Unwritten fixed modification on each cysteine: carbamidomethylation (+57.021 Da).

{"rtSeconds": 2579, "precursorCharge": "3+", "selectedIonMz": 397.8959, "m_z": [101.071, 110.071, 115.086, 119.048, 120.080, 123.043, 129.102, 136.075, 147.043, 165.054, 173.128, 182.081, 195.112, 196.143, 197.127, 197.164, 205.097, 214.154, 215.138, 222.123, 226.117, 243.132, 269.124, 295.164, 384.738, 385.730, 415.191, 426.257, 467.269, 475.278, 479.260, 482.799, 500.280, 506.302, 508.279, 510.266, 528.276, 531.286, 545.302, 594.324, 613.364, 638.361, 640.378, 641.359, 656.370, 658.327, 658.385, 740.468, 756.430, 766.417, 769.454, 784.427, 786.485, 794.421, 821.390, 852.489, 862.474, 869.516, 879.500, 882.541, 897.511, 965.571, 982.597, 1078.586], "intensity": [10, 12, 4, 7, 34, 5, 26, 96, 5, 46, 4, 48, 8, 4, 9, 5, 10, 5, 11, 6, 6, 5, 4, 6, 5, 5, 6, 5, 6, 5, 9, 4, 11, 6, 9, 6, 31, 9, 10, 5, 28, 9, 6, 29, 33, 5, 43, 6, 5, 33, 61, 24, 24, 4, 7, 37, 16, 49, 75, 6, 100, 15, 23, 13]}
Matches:
* LERELKQLY	99%
Modifications: none; Chemical formula: C54H90N14O16; Intensity explained: 52%; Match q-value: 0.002; Observed mass: 1190.666 Da
Peak assignments: imm(Q) at 101.071, imm(Y) at 136.075, y1 at 182.081, a2 at 215.138, b2 at 243.132, y2 at 295.164, internal-ERE at 415.191, y7 2+ at 475.278, a4 at 500.280, b4-H2O at 510.266, b4 at 528.276, y8-NH3 2+ at 531.286, a5 at 613.364, b5 at 641.359, b6 at 769.454, a7 at 869.516, b7-H2O at 879.500, b7 at 897.511, y8 at 1078.586

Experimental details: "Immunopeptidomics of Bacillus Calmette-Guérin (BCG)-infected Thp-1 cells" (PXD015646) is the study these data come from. The study looks for mycobacterial peptides presented by HLA molecules on THP-1 macrophages infected with BCG, to find new tuberculosis vaccine antigens. HLA class I (W6/32) peptides were eluted from infected cells under several conditions (live or heat-killed BCG, with or without IFN-gamma plus anti-IL10, harvested at 1 or 7 days). Each sample was split into two HPLC fraction pools. Recorded for this sample: organism: Homo sapiens infected with Mycobacterium bovis BCG; strain: THP-1; material: macrophage-like cells (PMA-differentiated); treatment: infection with BCG-GFP; extract: HLA class I-bound peptides (W6/32 immunoprecipitation); fraction: pooled even HPLC fractions. Sample preparation did not include digestion with a protease. Instrument of acquisition: Orbitrap Fusion Lumos.